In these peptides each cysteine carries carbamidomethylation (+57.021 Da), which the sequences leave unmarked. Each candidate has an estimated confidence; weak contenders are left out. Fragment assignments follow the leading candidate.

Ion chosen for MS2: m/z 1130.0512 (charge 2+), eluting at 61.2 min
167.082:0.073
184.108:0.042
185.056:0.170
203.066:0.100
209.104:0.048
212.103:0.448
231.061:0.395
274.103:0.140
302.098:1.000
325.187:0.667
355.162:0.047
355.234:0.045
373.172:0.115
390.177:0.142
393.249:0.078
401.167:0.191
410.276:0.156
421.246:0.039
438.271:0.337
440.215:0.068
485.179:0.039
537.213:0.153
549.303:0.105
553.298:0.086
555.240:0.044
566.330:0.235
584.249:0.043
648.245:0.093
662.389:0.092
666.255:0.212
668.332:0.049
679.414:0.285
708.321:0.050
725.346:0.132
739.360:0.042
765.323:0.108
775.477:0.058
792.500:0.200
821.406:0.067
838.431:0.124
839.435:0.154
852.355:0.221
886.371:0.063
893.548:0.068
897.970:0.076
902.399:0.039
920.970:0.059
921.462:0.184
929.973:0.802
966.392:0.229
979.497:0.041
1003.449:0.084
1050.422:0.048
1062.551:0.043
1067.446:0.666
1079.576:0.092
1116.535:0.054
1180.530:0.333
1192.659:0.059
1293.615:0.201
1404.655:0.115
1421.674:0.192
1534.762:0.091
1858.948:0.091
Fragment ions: 184.108: int(PN-CO); 203.066: a2; 209.104: int(HA); 212.103: int(PN); 231.061: b2; 274.103: a3; 302.098: b3; 325.187: int(PNL); 355.234: int(LIQ); 373.172: a4; 390.177: y3; 401.167: b4; 438.271: int(PNLI); 485.179: int(EM[+15.9949]HA); 537.213: y4; 566.330: int(PNLIQ); 648.245: y5-H2O; 666.255: y5; 679.414: int(PNLIQL); 708.321: b7-NH3; 725.346: b7; 765.323: y6; 821.406: b8-NH3; 838.431: b8; 852.355: y7; 897.970: y16-CH4SO++; 902.399: y8-CH4SO; 920.970: y16-H2O++; 921.462: y16-NH3++; 929.973: y16++; 966.392: y8; 1003.449: y9-CH4SO; 1050.422: y9-NH3; 1062.551: b10-NH3; 1067.446: y9; 1079.576: b10; 1116.535: y10-CH4SO; 1180.530: y10; 1192.659: b11; 1293.615: y11; 1404.655: y12-NH3; 1421.674: y12; 1534.762: y13; 1858.948: y16
Assignment: DDAVPNLIQLITNSVEM[+15.9949]HAY
Match probability: 0.99
Formula: C98H155N25O34S
Matched intensity: 84%
Cleavages seen: 14 of 19
Species: Homo sapiens

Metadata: The origin of the sample is Homo sapiens. The fragments were produced by HCD.